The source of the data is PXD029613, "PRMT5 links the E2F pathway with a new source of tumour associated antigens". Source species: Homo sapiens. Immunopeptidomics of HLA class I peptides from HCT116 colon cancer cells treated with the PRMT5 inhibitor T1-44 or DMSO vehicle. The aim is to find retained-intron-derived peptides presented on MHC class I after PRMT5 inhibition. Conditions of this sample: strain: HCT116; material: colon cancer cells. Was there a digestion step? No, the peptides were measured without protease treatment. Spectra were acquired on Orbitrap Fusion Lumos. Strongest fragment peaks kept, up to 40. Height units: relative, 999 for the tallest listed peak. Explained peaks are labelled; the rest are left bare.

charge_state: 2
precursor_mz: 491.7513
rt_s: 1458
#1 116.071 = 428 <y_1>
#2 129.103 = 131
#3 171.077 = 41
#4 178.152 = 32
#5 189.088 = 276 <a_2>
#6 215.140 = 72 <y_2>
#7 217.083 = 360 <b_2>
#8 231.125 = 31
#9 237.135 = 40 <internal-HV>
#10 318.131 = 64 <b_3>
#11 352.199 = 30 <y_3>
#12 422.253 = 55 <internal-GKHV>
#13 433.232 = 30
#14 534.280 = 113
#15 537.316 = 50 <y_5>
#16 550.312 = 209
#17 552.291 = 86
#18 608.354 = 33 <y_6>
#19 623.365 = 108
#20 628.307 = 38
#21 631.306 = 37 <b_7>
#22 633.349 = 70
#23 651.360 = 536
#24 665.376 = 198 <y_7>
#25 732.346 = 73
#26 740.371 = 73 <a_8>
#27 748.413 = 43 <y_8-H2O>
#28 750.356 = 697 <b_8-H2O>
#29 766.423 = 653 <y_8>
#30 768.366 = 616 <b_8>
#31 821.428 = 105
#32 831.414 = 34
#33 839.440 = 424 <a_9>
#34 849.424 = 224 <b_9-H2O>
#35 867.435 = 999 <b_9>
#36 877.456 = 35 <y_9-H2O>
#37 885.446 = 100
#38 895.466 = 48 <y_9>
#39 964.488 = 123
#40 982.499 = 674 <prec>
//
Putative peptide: SETGAGKHVP 0.99
Modifications: none
Calculated mass: 981.4880 Da
Mass error: +0.1 ppm
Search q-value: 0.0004
Neutral mass: 981.488 Da